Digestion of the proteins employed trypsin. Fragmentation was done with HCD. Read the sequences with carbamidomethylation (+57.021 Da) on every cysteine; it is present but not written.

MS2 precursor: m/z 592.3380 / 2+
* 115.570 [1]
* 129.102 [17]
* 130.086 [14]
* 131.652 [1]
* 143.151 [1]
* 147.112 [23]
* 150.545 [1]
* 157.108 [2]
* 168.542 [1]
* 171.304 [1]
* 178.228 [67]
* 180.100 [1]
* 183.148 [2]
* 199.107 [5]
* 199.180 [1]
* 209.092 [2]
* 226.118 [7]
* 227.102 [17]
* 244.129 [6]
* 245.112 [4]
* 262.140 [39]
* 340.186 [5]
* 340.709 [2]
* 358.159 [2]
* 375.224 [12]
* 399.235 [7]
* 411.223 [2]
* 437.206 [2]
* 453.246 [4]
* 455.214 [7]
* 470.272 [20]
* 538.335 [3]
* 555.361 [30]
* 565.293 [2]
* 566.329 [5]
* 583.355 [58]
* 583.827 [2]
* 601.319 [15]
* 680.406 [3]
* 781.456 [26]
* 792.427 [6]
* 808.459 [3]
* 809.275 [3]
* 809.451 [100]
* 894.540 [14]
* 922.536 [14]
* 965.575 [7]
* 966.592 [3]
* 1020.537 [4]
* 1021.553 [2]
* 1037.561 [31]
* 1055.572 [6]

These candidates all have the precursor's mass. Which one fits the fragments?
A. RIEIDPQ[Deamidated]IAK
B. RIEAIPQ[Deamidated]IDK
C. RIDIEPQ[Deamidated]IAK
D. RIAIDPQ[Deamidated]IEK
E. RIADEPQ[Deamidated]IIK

Pick B, RIEAIPQ[Deamidated]IDK. Matching the b and y ions to the spectrum gives 3 for A, 12 for B, 2 for C, 2 for D and 2 for E.

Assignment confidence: 0.99
Fragment ions: 147.112 is y1, 262.140 is y2, 375.224 is y3, 601.319 is y5, 399.235 is b3, 470.272 is b4, 583.355 is b5, 680.406 is b6, 340.709 is b6^2, 809.451 is b7, 922.536 is b8, 1037.561 is b9, 129.102 is y1-H2O, 130.086 is y1-NH3, 244.129 is y2-H2O, 245.112 is y2-NH3, 453.246 is b4-NH3, 566.329 is b5-NH3, 792.427 is b7-NH3, 1020.537 is b9-NH3, 555.361 is a5, 781.456 is a7, 894.540 is a8, 583.827 is p-NH3^2, 199.107 is int(PQ[Deamidated]-CO), 227.102 is int(PQ[Deamidated]), 340.186 is int(IPQ[Deamidated]), 358.159 is int(Q[Deamidated]ID), 411.223 is int(EAIP), 455.214 is int(PQ[Deamidated]ID)